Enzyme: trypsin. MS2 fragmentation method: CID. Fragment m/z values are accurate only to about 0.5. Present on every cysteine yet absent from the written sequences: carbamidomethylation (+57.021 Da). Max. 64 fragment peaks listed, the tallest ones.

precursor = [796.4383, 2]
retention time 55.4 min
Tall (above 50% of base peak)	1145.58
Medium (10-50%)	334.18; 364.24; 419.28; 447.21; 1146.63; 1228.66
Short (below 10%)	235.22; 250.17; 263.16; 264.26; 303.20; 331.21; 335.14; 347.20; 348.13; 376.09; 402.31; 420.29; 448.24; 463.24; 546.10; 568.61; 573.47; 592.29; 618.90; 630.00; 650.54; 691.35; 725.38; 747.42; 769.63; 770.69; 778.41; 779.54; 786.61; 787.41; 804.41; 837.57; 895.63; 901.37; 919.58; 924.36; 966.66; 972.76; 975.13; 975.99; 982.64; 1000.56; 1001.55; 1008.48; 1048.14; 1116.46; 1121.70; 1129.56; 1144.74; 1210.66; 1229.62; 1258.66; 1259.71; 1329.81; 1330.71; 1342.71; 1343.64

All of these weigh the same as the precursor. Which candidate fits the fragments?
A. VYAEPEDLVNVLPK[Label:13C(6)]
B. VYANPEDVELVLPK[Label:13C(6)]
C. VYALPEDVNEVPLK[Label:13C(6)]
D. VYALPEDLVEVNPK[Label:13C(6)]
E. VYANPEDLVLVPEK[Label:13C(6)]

Answer: D

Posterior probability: 99%
Assignments: 235.22 [a2], 250.17 [y2], 263.16 [b2], 334.18 [b3], 347.20 [y3-NH3], 364.24 [y3], 419.28 [a4], 447.21 [b4], 448.24 [b4 M+1], 463.24 [y4], 573.47 [y10(2+)], 592.29 [y5], 630.00 [y11(2+)], 691.35 [y6], 919.58 [y8], 1000.56 [b9], 1001.55 [b9 M+1], 1145.58 [y10], 1146.63 [y10 M+1], 1228.66 [b11], 1229.62 [b11 M+1], 1258.66 [y11], 1259.71 [y11 M+1], 1329.81 [y12], 1342.71 [b12], 1343.64 [b12 M+1]